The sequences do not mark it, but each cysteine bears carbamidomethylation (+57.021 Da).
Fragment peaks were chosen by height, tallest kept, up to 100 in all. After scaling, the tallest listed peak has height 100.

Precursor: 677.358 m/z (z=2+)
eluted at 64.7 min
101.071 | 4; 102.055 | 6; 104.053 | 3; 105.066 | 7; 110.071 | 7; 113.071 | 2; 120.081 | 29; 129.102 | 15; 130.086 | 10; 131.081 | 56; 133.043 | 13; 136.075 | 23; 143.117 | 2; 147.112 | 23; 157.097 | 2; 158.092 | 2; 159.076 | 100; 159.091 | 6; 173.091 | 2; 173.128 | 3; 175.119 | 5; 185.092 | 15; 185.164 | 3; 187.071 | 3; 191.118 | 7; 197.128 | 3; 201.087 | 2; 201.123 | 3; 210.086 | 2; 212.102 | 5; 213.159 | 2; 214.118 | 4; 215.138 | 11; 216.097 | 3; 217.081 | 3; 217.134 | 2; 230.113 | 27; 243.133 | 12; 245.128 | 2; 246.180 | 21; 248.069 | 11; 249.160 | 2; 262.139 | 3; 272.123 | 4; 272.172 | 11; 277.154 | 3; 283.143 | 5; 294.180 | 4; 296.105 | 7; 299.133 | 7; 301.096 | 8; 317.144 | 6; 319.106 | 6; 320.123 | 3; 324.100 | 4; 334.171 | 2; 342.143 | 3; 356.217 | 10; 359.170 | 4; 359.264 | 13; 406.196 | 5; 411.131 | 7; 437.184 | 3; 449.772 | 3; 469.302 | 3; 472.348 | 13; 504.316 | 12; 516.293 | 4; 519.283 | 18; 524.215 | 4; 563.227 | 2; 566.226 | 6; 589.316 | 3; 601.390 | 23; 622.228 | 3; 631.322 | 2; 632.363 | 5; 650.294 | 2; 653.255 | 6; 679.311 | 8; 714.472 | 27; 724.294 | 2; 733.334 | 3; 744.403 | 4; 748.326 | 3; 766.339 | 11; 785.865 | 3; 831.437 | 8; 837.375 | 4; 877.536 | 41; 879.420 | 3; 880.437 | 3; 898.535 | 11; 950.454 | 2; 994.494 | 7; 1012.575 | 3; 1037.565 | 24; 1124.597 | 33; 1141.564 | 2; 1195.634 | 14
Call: SAASCYIELIVK
Estimated confidence: 99%
Elemental formula: C60H100N14O19S | Intensity explained: 69% | Cleavages seen: 10 of 11 | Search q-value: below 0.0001 | Precursor neutral mass: 1352.701 Da
Interpreted peaks:
  159.076 b2
  131.081 a2
  877.536 y7
  1124.597 y9
  714.472 y6
  230.113 b3
  1037.565 y8
  147.112 y1
  136.075 immonium Y
  601.390 y5
  246.180 y2
  519.283 y8^2
  129.102 y1-H2O
  1195.634 y10
  359.264 y3
  133.043 immonium C(cam)
  472.348 y4
  243.133 int. IE
  248.069 int. SC
  215.138 int. IE-CO
  130.086 y1-NH3
  356.217 int. IEL
  301.096 int. ASC-H2O
  296.105 int. CY-CO
  299.133 b4-H2O
  411.131 int. SCY
  566.226 int. CYIE
  317.144 b4
  319.106 int. ASC
  102.055 immonium E
  212.102 b3-H2O
  406.196 int. YIE
  324.100 int. CY
  524.215 int. SCYI
  277.154 int. YI
  437.184 int. CYI
  589.316 y10-H2O^2
  185.164 int. IV-CO
  469.302 int. IELI
  622.228 b6-H2O
  249.160 int. YI-CO
  213.159 int. IV

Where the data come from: Organism of origin: Actinia fragacea. Experimental condition: material: nematocysts; extract: SDT buffer protein extract, trypsin digest. Digestion: trypsin. The measurements were made on Q Exactive HF.